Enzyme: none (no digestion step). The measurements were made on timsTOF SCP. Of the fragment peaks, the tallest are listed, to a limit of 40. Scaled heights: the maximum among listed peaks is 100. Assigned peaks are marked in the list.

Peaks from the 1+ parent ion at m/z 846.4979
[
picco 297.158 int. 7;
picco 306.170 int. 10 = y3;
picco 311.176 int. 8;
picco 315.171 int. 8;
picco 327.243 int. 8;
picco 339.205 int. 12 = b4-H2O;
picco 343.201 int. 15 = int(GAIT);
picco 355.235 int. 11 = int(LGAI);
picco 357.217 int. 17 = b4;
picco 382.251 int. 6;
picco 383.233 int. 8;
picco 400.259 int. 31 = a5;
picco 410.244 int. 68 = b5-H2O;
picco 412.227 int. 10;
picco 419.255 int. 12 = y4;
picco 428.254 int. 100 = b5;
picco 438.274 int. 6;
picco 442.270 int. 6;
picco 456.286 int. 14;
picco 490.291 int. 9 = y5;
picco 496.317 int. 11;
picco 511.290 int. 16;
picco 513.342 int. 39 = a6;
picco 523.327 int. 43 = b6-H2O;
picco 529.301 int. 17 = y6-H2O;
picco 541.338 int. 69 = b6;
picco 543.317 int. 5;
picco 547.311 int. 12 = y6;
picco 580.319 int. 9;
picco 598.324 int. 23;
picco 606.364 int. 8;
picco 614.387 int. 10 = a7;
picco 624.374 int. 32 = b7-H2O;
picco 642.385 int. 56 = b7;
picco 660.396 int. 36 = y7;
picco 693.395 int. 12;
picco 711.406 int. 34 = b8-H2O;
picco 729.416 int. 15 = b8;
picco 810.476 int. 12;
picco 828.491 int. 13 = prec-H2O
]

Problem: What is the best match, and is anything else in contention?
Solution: SVLGAITSV
ID confidence: secure

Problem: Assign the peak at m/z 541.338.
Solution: It is b6 at m/z 541.338: the first 6 residues (SVLGAI), charge 1+.